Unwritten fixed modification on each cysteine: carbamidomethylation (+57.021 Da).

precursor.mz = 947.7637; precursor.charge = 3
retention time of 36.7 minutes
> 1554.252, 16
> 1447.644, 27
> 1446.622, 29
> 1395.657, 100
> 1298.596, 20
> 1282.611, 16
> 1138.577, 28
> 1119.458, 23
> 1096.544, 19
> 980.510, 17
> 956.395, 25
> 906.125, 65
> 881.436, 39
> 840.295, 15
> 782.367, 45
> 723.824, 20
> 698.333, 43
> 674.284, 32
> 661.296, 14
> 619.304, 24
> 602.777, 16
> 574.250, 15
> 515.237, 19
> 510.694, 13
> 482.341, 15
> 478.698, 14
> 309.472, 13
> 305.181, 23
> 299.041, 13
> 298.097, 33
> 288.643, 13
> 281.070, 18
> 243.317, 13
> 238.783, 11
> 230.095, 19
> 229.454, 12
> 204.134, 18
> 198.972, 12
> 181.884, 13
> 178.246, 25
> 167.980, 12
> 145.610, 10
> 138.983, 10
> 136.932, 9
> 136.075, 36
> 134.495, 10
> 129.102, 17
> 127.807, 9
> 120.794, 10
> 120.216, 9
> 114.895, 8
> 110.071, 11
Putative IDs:
1. CHGSDGKDVYIDVPCGTVVYNAETGK, 99%
Molecular formula: C120H185N33O43S2
Intensity explained: 56%
Cleavages seen: 13 of 25
Precursor neutral mass: 2840.269 Da
Peak assignments:
110.07 → Imm-H
129.10 → y1-H2O
136.08 → Imm-Y
204.13 → y2
298.10 → b2
305.18 → y3
478.70 → b9 2+
619.30 → y6
674.28 → b12 2+
698.33 → y13 2+
723.82 → b13 2+
782.37 → y7
840.30 → b8-NH3
881.44 → y8
956.40 → b9
980.51 → y9
1119.46 → b10
1138.58 → y11
1298.60 → y12
1395.66 → y13
1446.62 → b13

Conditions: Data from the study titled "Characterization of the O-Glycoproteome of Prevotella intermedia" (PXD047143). Organism: Prevotella intermedia ATCC 25611 = DSM 20706. Recorded for this sample: strain: ATCC 25611. Proteins were proteolysed with trypsin. Spectrometer: Orbitrap Fusion Lumos.